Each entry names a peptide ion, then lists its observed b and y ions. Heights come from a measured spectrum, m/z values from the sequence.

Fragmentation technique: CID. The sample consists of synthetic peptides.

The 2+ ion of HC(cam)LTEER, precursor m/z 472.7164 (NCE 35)
- 175.119=12 <y1>
- 267.630=1 <y4++>
- 298.097=40 <b2>
- 304.162=73 <y2>
- 321.139=1 <b5++>
- 324.172=1 <y5++>
- 404.187=11 <y6++>
- 411.181=8 <b3>
- 433.204=7 <y3>
- 512.229=1 <b4>
- 534.252=35 <y4>
- 641.271=58 <b5>
- 647.336=79 <y5>
- 770.314=14 <b6>
- 807.367=100 <y6>

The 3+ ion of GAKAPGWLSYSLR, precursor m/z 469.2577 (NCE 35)
- 129.066=1 <b2>
- 129.084=1 <b3++>
- 175.119=1 <y1>
- 188.121=1 <y3++>
- 213.129=1 <b5++>
- 241.640=1 <b6++>
- 257.161=1 <b3>
- 269.653=3 <y4++>
- 288.203=4 <y2>
- 313.169=11 <y5++>
- 328.198=3 <b4>
- 334.679=10 <b7++>
- 369.711=16 <y6++>
- 375.235=18 <y3>
- 391.221=100 <b8++>
- 434.737=28 <b9++>
- 462.751=1 <y7++>
- 482.272=3 <b6>
- 491.261=1 <y8++>
- 516.269=6 <b10++>
- 538.298=26 <y4>
- 559.785=3 <b11++>
- 575.306=1 <y10++>
- 616.327=2 <b12++>
- 625.330=67 <y5>
- 639.354=2 <y11++>
- 668.352=19 <b7>
- 674.872=1 <y12++>
- 738.414=4 <y6>
- 781.436=7 <b8>
- 868.468=1 <b9>
- 924.494=1 <y7>
- 981.515=1 <y8>
- 1118.563=1 <b11>

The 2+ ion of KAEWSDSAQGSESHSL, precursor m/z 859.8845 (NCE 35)
- 329.182=5 <b3>
- 356.193=9 <y3>
- 422.693=3 <y8++>
- 438.198=2 <b8++>
- 443.225=13 <y4>
- 458.212=2 <y9++>
- 502.228=1 <b9++>
- 515.261=12 <b4>
- 559.241=2 <y11++>
- 572.267=9 <y5>
- 574.254=1 <b11++>
- 602.293=11 <b5>
- 659.299=13 <y6>
- 682.292=4 <b13++>
- 695.797=4 <y13++>
- 716.321=37 <y7>
- 717.320=62 <b6>
- 750.821=45 <b14++>
- 760.318=8 <y14++>
- 794.337=100 <b15++>
- 804.352=22 <b7>
- 844.380=12 <y8>
- 875.389=15 <b8>
- 915.417=11 <y9>
- 1002.449=53 <y10>
- 1003.448=40 <b9>
- 1060.469=9 <b10>
- 1117.476=19 <y11>
- 1147.501=9 <b11>
- 1204.508=25 <y12>
- 1276.544=29 <b12>
- 1363.576=17 <b13>
- 1390.587=20 <y13>
- 1519.630=8 <y14>
- 1590.667=11 <y15>

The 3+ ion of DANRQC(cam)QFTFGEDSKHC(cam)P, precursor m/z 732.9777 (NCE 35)
- 229.111=10 <b4++>
- 271.131=5 <y4++>
- 276.101=22 <y2>
- 293.141=3 <b5++>
- 301.114=6 <b3>
- 314.647=7 <y5++>
- 372.161=9 <y6++>
- 373.156=13 <b6++>
- 413.160=42 <y3>
- 437.185=21 <b7++>
- 457.215=30 <b4>
- 465.193=10 <y8++>
- 510.719=3 <b8++>
- 538.727=30 <y9++>
- 541.255=40 <y4>
- 561.243=73 <b9++>
- 585.274=55 <b5>
- 589.251=24 <y10++>
- 628.287=83 <y5>
- 634.777=51 <b10++>
- 662.785=47 <y11++>
- 726.814=22 <y12++>
- 743.314=27 <y6>
- 745.305=26 <b6>
- 785.323=22 <b13++>
- 828.839=29 <b14++>
- 872.357=26 <y7>
- 873.363=76 <b7>
- 892.886=8 <b15++>
- 929.378=100 <y8>
- 948.909=11 <y15++>
- 961.416=47 <b16++>
- 1005.931=7 <y16++>
- 1020.432=33 <b8>
- 1041.431=87 <b17++>
- 1041.449=87 <y17++>
- 1076.447=58 <y9>
- 1121.479=20 <b9>
- 1177.494=41 <y10>
- 1324.563=2 <y11>
- 1325.569=15 <b11>
- 1454.612=2 <b12>

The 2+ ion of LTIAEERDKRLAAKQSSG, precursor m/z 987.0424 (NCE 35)
- 328.223=1 <b3>
- 378.162=1 <y4>
- 399.260=1 <b4>
- 459.262=1 <y9++>
- 506.257=3 <y5>
- 523.309=1 <y10++>
- 528.303=1 <b5>
- 577.294=1 <y6>
- 648.331=1 <y7>
- 657.345=1 <b6>
- 658.873=9 <y12++>
- 698.899=1 <b12++>
- 723.395=15 <y13++>
- 734.418=1 <b13++>
- 761.415=4 <y8>
- 787.916=1 <y14++>
- 798.465=6 <b14++>
- 813.446=6 <b7>
- 823.434=4 <y15++>
- 862.494=2 <b15++>
- 879.977=2 <y16++>
- 906.010=3 <b16++>
- 917.516=3 <y9>
- 928.473=97 <b8>
- 930.500=3 <y17++>
- 949.526=5 <b17++>
- 1045.611=100 <y10>
- 1056.568=4 <b9>
- 1160.638=6 <y11>
- 1212.670=2 <b10>
- 1316.739=1 <y12>
- 1325.754=1 <b11>
- 1396.791=1 <b12>
- 1445.782=1 <y13>
- 1467.828=1 <b13>
- 1595.923=1 <b14>

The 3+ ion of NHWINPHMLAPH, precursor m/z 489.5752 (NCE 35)
- 156.077=7 <y1>
- 219.129=1 <y4++>
- 252.109=29 <b2>
- 253.130=18 <y2>
- 276.140=1 <b4++>
- 284.649=1 <y5++>
- 324.167=5 <y3>
- 333.161=1 <b5++>
- 353.179=10 <y6++>
- 381.688=1 <b6++>
- 401.705=23 <y7++>
- 437.251=16 <y4>
- 438.188=13 <b3>
- 450.217=26 <b7++>
- 458.727=13 <y8++>
- 515.269=38 <y9++>
- 515.737=38 <b8++>
- 551.273=5 <b4>
- 568.291=32 <y5>
- 572.279=9 <b9++>
- 608.308=100 <y10++>
- 656.324=9 <b11++>
- 665.315=13 <b5>
- 705.350=3 <y6>
- 762.368=3 <b6>
- 802.403=9 <y7>
- 899.427=1 <b7>
- 916.446=5 <y8>
- 1029.530=1 <y9>
- 1030.468=1 <b8>
- 1214.589=1 <b10>
- 1215.609=1 <y10>

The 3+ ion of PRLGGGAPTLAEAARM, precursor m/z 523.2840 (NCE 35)
- 150.058=2 <y1>
- 184.126=1 <b3++>
- 224.620=1 <y4++>
- 241.148=1 <b5++>
- 254.161=2 <b2>
- 269.658=1 <b6++>
- 289.142=2 <y5++>
- 305.177=4 <b7++>
- 306.159=14 <y2>
- 324.660=7 <y6++>
- 353.703=6 <b8++>
- 367.245=2 <b3>
- 377.197=36 <y3>
- 381.202=10 <y7++>
- 404.227=15 <b9++>
- 424.267=3 <b4>
- 448.234=55 <y4>
- 460.769=86 <b10++>
- 480.253=52 <y9++>
- 496.288=100 <b11++>
- 515.771=1 <y10++>
- 538.310=3 <b6>
- 544.282=1 <y11++>
- 560.809=75 <b12++>
- 577.276=85 <y5>
- 596.328=60 <b13++>
- 601.303=1 <y13++>
- 609.347=51 <b7>
- 631.846=29 <b14++>
- 648.313=94 <y6>
- 657.845=1 <y14++>
- 706.399=2 <b8>
- 709.897=76 <b15++>
- 761.397=11 <y7>
- 807.447=10 <b9>
- 862.445=4 <y8>
- 920.531=7 <b10>
- 959.498=1 <y9>
- 991.568=2 <b11>
- 1030.535=1 <y10>
- 1120.611=1 <b12>